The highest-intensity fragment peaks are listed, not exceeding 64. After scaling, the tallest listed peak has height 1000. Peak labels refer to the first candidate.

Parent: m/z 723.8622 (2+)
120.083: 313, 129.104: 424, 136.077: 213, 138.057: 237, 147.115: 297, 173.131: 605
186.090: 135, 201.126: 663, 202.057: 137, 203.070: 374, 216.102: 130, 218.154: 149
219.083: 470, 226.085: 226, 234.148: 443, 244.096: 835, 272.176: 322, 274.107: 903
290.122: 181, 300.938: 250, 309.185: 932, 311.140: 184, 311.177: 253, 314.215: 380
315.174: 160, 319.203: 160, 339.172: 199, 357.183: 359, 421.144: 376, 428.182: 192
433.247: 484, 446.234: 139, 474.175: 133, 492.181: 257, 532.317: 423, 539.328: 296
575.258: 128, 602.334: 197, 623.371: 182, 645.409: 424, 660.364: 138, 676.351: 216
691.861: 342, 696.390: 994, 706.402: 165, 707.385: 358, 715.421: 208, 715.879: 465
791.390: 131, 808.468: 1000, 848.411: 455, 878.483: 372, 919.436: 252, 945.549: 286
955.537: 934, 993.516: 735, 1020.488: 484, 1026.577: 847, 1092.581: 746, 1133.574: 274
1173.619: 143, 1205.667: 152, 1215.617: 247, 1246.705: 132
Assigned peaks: 147.12 y1 +K | 218.15 y2 +A | 319.20 y3 +T | 433.25 y4 +N | 532.32 y5 +V | 645.41 y6 +L | 808.47 y7 +Y | 955.54 y8 +F | 1026.58 y9 +A | 1173.62 y10 +M[Oxidation] | 203.07 b2 +SD | 274.11 b3 +A | 421.14 b4 +M[Oxidation] | 492.18 b5 +A | 129.10 y1-H2O | 201.13 y2-NH3 | 428.18 b5-CH4SO | 474.18 b5-H2O | 575.26 b6-CH4SO | 691.86 precursor-CH4SO²⁺ | 290.12 internal AM[Oxidation]A | 315.17 internal VNT | 120.08 Imm-F | 136.08 Imm-Y
Best match: SDAM[Oxidation]AFYLVNTAK
Confidence in the match: near certain
Runners-up: -
Modifications: oxidation on M4; Mass error: +16.4 ppm; Cleavages seen: 11 of 12; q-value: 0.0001; From protein: D-alanine--D-alanyl carrier protein ligase (dltA, A0A1D2LZF9); Position in protein: 36-48; Species: Brochothrix thermosphacta; Observed mass: 1445.710 Da

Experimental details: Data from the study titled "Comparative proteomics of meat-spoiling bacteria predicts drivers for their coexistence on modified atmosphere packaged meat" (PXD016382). The protease here was trypsin. Instrument = Q Exactive HF-X; fragmentation = HCD.